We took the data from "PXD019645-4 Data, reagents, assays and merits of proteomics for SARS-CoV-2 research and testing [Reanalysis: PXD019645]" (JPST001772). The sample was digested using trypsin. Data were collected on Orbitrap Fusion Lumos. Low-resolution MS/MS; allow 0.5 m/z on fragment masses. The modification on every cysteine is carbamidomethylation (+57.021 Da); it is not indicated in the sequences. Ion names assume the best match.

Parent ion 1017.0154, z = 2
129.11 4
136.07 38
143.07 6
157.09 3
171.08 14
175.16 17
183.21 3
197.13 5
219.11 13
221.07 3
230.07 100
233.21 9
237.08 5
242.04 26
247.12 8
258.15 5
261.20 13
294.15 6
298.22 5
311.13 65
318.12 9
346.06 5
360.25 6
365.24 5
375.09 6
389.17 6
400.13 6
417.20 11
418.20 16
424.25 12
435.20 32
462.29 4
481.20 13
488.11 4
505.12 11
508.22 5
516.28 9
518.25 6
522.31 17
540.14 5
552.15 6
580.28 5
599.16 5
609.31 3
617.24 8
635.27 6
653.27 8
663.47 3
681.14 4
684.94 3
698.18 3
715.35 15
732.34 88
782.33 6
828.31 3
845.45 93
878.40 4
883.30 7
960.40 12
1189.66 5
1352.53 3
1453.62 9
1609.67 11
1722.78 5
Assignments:
y(1)	175.16
y(4)	540.14
y(5)	653.27
y(6)	782.33
y(7)	883.30
y(11)++	684.94
b(2)	171.08
b(3)	242.04
b(5)	518.25
y(1)-H2O	157.09
y(3)-NH3	360.25
y(4)-H2O	522.31
y(5)-H2O	635.27
a(2)	143.07
imm Y	136.07
First choice: AVALYFEDKLTEIYSDR (prob. 95%)
Mods: none
Precursor error: +0.5 ppm
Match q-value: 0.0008